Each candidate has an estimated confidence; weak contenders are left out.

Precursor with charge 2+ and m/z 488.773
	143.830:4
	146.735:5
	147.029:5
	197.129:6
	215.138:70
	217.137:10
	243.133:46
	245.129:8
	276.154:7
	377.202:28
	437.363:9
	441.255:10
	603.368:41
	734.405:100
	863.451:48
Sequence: IEMILTEK
Posterior probability: 99%
Also possible: none found
Formula: C43H77N9O14S
Cleavages seen: 5 of 7
Protein match: Large ribosomal subunit protein uL22 (RPL17, P18621)
Protein's organism: Homo sapiens
Observed mass: 975.531 Da
Cleavage: one end was not made by the enzyme
Residues the ladder does not order: E7-K8
Explained peaks: 215.138 a2 | 217.137 int. MI-CO | 243.133 b2 | 245.129 int. MI | 276.154 y2 | 377.202 y3 | 603.368 y5 | 734.405 y6 | 863.451 y7

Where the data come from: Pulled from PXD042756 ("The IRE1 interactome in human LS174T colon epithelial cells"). The sample derives from Homo sapiens. Sample details: strain: LS174T; material: colon epithelial cell line. Protease used: trypsin. Instrument | Q Exactive. Processing: isotope clusters collapsed and converted to charge 1; other peaks left as measured.